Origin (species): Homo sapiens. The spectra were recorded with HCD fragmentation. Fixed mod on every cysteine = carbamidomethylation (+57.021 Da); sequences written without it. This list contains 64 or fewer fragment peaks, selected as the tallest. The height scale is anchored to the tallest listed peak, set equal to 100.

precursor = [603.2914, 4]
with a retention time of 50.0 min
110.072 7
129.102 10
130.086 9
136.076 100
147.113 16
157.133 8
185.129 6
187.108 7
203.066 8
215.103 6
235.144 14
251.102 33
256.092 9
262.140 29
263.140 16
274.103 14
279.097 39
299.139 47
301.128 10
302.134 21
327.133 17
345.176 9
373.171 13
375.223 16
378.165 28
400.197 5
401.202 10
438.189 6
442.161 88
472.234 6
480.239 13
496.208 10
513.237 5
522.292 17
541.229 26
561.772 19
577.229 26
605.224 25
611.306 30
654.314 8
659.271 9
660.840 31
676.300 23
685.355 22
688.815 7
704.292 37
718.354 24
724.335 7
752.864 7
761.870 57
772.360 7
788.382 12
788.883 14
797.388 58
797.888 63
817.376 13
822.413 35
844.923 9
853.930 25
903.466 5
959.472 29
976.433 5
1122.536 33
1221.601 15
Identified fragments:
y1 +K: 147.113
y2 +D: 262.140
y3 +L: 375.223
y4 +F: 522.292
y5 +Y: 685.355
y6 +H: 822.413
y7 +H: 959.472
y7^2: 480.239
y8 +Y: 1122.536
y8^2: 561.772
y9 +V: 1221.601
y9^2: 611.306
y10^2 +V: 660.840
y11^2 +D: 718.354
y12^2 +S: 761.870
y13^2 +A: 797.388
y14^2 +L: 853.930
y15^2 +V: 903.466
b2 +YY: 327.133
b3 +D: 442.161
b4 +Y: 605.224
b5 +V: 704.292
b6 +L: 817.376
y1-H2O: 129.102
y1-NH3: 130.086
y12-H2O^2: 752.864
y13-H2O^2: 788.382
y14-H2O^2: 844.923
a2: 299.139
a4: 577.229
a5: 676.300
LA-CO internal: 157.133
LA internal: 185.129
DV-CO internal: 187.108
SD internal: 203.066
DV internal: 215.103
YV-CO internal: 235.144
YD-CO internal: 251.102
ASD-H2O internal: 256.092
YV internal: 263.140
ASD internal: 274.103
YD internal: 279.097
YH internal: 301.128
SDV internal: 302.134
ASDV internal: 373.171
DYV internal: 378.165
VYH internal: 400.197
SDVV internal: 401.202
YHH internal: 438.189
YDYV internal: 541.229
imm H: 110.072
imm Y: 136.076
y13-H2O^2 iso1: 788.883
y13^2 iso1: 797.888
ID: YYDYVLASDVVYHHYFLDK (99%)
Calculated monoisotopic mass: 2409.1317 Da | Precursor error: +2.0 ppm | From protein: Protein-lysine methyltransferase METTL21C (METTL21C, Q5VZV1) | Measured neutral mass: 2409.136 Da | Order not shown by the fragments: none